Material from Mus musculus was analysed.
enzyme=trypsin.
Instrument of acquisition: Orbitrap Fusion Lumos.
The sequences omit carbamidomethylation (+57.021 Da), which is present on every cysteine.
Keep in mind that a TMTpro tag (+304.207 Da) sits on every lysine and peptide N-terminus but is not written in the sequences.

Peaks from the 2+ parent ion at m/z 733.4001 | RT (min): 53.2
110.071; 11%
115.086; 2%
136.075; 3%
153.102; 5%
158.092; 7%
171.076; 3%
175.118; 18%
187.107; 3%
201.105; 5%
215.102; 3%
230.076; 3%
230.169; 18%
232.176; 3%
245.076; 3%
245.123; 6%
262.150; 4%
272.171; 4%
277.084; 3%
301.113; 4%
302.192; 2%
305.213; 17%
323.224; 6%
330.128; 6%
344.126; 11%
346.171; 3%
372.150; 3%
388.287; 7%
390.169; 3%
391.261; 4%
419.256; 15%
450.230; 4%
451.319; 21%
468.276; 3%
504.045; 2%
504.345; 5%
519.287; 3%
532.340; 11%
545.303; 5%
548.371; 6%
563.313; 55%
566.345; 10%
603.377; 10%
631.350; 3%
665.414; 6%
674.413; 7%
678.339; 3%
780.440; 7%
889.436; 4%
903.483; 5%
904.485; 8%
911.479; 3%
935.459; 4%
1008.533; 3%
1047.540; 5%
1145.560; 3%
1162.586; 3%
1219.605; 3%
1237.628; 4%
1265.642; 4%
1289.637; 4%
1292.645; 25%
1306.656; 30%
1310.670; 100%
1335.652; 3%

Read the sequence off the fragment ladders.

Precursor m/z 733.4001, charge 2+, neutral mass 1464.786 Da.

Reading from the C-terminal end, the y series starts at water plus a proton (19.018):
y1 175.118: +156.100 = R
y2 262.150: +87.032 = S
y4 450.230: +188.080 = possibly G + M, or S + T (order not shown)
y5 563.313: +113.083 = L/I
y6 678.339: +115.026 = D
y? 1047.540: +369.201 = a gap of unknown composition
Remainder from the last y ion to MH+: 418.25 = N with the terminal +304.21

Starting from a proton (1.007), the b series reads from the N-terminus:
b1 419.256: +418.249 = N with the terminal +304.21
b2 532.340: +113.084 = L/I
b3 603.377: +71.037 = A
b4 674.413: +71.036 = A
b6 903.483: +229.070 = possibly D + N (order not shown)

b 674.413 plus y 678.339 differs from the neutral mass plus two protons by 114.05 = N

Partial sequence: NLAANDL[188.080]SR. Mass does not tell L from I, so L stands for either.

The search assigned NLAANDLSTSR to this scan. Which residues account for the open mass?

188.080 Da is ST, whose residues add up to 188.080.
Whole peptide: calculated 1464.786 Da, measured 1464.786.

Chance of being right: 0.99
Explained peaks:
* 158.092 = y1-NH3
* 175.118 = y1
* 245.123 = y2-NH3
* 262.150 = y2
* 301.113 = int(AND)
* 305.213 = whole tag
* 346.171 = y3-NH3
* 372.150 = int(AAND)
* 391.261 = a1
* 419.256 = b1
* 450.230 = y4
* 504.345 = a2
* 532.340 = b2
* 545.303 = y5-H2O
* 563.313 = y5
* 603.377 = b3
* 674.413 = b4
* 678.339 = y6
* 903.483 = b6
* 1047.540 = y10